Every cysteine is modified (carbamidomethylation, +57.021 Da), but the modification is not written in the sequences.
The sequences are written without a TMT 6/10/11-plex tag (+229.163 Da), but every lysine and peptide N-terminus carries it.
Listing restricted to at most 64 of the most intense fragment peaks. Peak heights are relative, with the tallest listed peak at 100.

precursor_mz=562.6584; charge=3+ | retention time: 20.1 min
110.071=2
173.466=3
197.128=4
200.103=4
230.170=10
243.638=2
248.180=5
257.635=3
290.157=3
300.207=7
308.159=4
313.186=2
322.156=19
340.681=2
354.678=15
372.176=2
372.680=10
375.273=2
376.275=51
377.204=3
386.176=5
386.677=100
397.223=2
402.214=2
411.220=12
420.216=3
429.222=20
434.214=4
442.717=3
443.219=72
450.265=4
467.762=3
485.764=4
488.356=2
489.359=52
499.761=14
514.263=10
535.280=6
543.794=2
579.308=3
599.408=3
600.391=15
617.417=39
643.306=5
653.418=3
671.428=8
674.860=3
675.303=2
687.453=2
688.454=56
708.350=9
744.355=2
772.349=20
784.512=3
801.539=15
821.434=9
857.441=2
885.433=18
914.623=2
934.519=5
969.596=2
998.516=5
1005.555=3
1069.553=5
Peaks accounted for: 110.07 is imm(H); 200.10 is int(AQ); 230.17 is whole tag; 257.64 is b2 2+; 313.19 is int(LAQ); 322.16 is b3 2+; 372.18 is int(EEL); 376.28 is y1; 377.20 is b1; 386.68 is b4 2+; 434.21 is b5-H2O 2+; 443.22 is b5 2+; 450.27 is b2-CH4SO; 489.36 is y2; 499.76 is b6 2+; 514.26 is b2; 535.28 is b7 2+; 579.31 is b3-CH4SO; 599.41 is y3-H2O; 600.39 is y3-NH3; 617.42 is y3; 643.31 is b3; 671.43 is y4-NH3; 688.45 is y4; 708.35 is b4-CH4SO; 744.36 is a4; 772.35 is b4; 784.51 is y5-NH3; 801.54 is y5; 821.43 is b5-CH4SO; 857.44 is a5; 885.43 is b5; 914.62 is y6; 934.52 is b6-CH4SO; 998.52 is b6; 1005.56 is b7-CH4SO; 1069.55 is b7
Peptide: M[Oxidation]HEELLAQLK
Match confidence: 99%
Competing matches: -
Modifications: oxidation on M1
Molecular formula: C69[13C]8H130N16[15N]2O21S
Calculated mass: 1684.9588 Da
Precursor mass error: -3.2 ppm
Explained intensity: 82%
Bonds covered: 9 of 9
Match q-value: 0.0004
Stretches of unproven order: none

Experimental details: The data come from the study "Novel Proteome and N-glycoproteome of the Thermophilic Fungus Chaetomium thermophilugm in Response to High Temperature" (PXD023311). Sample species: Thermochaetoides thermophila. The sample: strain: CGMCC 3.17990; material: mycelium; medium: CCM medium; time: 3 days growth; temperature: 30, 50 and 55 °C mixed in one TMT set; fraction: 2. The protease here was trypsin. Data were collected with HCD fragmentation on Q Exactive Plus.